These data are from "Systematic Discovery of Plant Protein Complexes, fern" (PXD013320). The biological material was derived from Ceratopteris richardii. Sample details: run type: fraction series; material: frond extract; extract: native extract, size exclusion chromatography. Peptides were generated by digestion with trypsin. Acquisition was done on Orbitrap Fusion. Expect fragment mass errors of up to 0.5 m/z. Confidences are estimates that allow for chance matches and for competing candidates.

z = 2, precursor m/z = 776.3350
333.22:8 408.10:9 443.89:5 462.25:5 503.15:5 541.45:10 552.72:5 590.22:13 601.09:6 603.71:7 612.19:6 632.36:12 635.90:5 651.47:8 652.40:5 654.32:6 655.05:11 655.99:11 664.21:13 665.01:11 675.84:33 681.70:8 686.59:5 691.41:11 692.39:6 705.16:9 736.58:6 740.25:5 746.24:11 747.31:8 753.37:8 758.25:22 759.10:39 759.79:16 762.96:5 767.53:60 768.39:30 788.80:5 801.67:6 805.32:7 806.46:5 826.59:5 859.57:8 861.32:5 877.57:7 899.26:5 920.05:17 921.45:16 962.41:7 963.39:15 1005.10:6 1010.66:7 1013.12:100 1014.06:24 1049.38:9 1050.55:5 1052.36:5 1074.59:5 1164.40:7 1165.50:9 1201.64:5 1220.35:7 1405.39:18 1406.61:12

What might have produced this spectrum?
{"(pyro)-QLYDEDNTEQWK": "near certain"}

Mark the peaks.
- 767.53: precursor-H2O++
- 1405.39: b11
- 590.22: y4
- 664.21: y10++
- 632.36: b5
- 691.41: y5
- 1049.38: y8
- 333.22: y2
- 805.32: y6
- 962.41: b8
- 1164.40: y9
- 692.39: y5 iso1
- 503.15: b4
- 1050.55: y8 iso1
- 861.32: b7

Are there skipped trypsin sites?
No, none.

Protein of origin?
Pesticidal crystal protein domain-containing protein (KP509_17G043800, A0A8T2STV0), residues 154 to 165.

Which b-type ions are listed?
b4, b5, b7, b8 and b11.

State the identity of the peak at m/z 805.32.
m/z 805.32: y6, the last 6 residues (NTEQWK), charge 1+.